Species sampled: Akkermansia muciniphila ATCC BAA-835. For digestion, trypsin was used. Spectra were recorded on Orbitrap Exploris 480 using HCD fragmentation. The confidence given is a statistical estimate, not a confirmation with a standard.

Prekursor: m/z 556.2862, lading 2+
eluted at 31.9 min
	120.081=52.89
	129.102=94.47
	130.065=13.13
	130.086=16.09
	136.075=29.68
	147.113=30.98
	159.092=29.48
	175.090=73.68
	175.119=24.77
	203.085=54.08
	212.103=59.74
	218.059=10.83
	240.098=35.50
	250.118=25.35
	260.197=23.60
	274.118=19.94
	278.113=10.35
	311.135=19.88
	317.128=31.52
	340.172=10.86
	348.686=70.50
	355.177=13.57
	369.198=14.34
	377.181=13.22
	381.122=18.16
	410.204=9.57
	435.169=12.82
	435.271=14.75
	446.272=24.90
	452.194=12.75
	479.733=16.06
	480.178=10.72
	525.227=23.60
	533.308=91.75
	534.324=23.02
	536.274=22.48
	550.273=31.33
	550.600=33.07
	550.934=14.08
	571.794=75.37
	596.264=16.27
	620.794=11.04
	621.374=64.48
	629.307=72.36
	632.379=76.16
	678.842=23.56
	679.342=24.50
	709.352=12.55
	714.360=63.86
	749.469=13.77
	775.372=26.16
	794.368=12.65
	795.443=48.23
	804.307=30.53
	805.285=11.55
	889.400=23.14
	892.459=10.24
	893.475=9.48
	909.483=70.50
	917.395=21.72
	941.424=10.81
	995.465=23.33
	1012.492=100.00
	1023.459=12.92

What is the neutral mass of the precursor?
From (m/z − 1.00728) × 2 we get 1110.558 Da.

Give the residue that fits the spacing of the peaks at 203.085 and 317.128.
They sit 114.043 apart, and that matches asparagine (N) (residue mass 114.043).

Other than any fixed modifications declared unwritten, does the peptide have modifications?
None.

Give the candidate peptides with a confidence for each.
VCNYVSWIK
ID confidence: 99%
Not ruled out: none

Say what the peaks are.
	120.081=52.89 [none]
	129.102=94.47 [y1-18]
	130.065=13.13 [none]
	130.086=16.09 [y1-17]
	136.075=29.68 [imm Y]
	147.113=30.98 [y1]
	159.092=29.48 [imm W]
	175.090=73.68 [a2]
	175.119=24.77 [none]
	203.085=54.08 [b2]
	212.103=59.74 [none]
	218.059=10.83 [none]
	240.098=35.50 [none]
	250.118=25.35 [none]
	260.197=23.60 [y2]
	274.118=19.94 [none]
	278.113=10.35 [none]
	311.135=19.88 [none]
	317.128=31.52 [b3]
	340.172=10.86 [none]
	348.686=70.50 [none]
	355.177=13.57 [none]
	369.198=14.34 [none]
	377.181=13.22 [internal-NYV]
	381.122=18.16 [internal-CNY]
	410.204=9.57 [none]
	435.169=12.82 [none]
	435.271=14.75 [none]
	446.272=24.90 [y3]
	452.194=12.75 [none]
	479.733=16.06 [none]
	480.178=10.72 [none]
	525.227=23.60 [none]
	533.308=91.75 [y4]
	534.324=23.02 [none]
	536.274=22.48 [none]
	550.273=31.33 [none]
	550.600=33.07 [none]
	550.934=14.08 [none]
	571.794=75.37 [none]
	596.264=16.27 [none]
	620.794=11.04 [none]
	621.374=64.48 [none]
	629.307=72.36 [none]
	632.379=76.16 [y5]
	678.842=23.56 [none]
	679.342=24.50 [none]
	709.352=12.55 [none]
	714.360=63.86 [none]
	749.469=13.77 [none]
	775.372=26.16 [none]
	794.368=12.65 [none]
	795.443=48.23 [y6]
	804.307=30.53 [none]
	805.285=11.55 [none]
	889.400=23.14 [none]
	892.459=10.24 [y7-17]
	893.475=9.48 [none]
	909.483=70.50 [y7]
	917.395=21.72 [none]
	941.424=10.81 [none]
	995.465=23.33 [y8-17]
	1012.492=100.00 [y8]
	1023.459=12.92 [none]

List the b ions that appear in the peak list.
b2 and b3.

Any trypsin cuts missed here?
Zero missed sites.

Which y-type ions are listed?
y1, y2, y3, y4, y5, y6, y7 and y8.